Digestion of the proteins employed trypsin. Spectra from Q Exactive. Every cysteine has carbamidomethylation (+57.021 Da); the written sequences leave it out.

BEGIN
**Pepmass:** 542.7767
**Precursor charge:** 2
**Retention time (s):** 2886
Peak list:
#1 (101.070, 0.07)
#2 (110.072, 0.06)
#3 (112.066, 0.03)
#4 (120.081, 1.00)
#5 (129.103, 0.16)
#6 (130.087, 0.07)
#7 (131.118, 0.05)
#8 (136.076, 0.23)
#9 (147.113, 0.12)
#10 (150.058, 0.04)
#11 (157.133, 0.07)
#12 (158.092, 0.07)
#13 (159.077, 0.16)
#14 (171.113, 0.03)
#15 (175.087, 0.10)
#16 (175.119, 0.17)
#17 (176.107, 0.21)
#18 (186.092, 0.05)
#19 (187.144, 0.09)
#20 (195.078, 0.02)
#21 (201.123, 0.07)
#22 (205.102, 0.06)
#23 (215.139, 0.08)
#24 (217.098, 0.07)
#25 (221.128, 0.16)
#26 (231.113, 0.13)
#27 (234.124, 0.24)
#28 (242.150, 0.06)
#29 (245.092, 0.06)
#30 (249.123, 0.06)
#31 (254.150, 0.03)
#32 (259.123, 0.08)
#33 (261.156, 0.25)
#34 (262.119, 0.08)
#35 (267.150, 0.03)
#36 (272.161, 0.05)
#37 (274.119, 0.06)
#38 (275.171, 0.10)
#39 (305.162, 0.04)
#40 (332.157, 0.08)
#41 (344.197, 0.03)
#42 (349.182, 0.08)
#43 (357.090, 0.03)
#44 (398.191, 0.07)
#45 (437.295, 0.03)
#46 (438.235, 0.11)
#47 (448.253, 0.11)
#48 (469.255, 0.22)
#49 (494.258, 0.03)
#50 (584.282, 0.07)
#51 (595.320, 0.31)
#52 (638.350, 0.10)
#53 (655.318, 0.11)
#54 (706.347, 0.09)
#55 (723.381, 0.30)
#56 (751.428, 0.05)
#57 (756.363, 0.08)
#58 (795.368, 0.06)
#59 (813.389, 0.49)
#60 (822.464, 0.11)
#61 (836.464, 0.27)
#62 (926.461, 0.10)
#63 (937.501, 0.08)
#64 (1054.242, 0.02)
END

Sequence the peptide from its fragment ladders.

Precursor m/z 542.7767 at 2+ works out to 1083.539 Da neutral mass.

y series, C-terminal residue first, counted from water plus a proton (19.018):
y1 175.119: +156.101 = R
y3 469.255: +294.136 = possibly F + F
y4 584.282: +115.027 = D
y5 655.318: +71.036 = A
y6 756.363: +101.045 = T
y7 813.389: +57.026 = G
y8 926.461: +113.072 = L/I
Last y ion to MH+: 158.09 = maybe A + S, or G + T; order not shown

b ladder as read from the N-terminus, with a proton (1.007) as the base:
b2 159.077: +158.070 = maybe A + S, or G + T; order not shown
b3 272.161: +113.084 = L/I

What the steps support is {158.070}LGTAD{294.136}R; they leave the rest open. L = Leu or Ile.

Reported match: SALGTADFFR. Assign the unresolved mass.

158.070 = SA (calculated 158.069)
294.136 = FF (calculated 294.137)
Total: 1083.535 Da calculated, 1083.539 Da from the precursor.

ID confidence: near certain
Ions assigned:
- Imm-F, 120.08
- y1-NH3, 158.09
- b2, 159.08
- y1, 175.12
- internal ALG, 242.15
- b3-H2O, 254.15
- b3, 272.16
- y2-NH3, 305.16
- y7-H2O 2+, 398.19
- y3, 469.26
- y4, 584.28
- y5, 655.32
- y6, 756.36
- y7-H2O, 795.37
- y7, 813.39
- y8, 926.46
Likely also present: FTLQFVSSR, 2+, precursor 542.80. Ions: b2 249.12, y3 349.18, y4 448.25, y5 595.32, y6 723.38, y7 836.46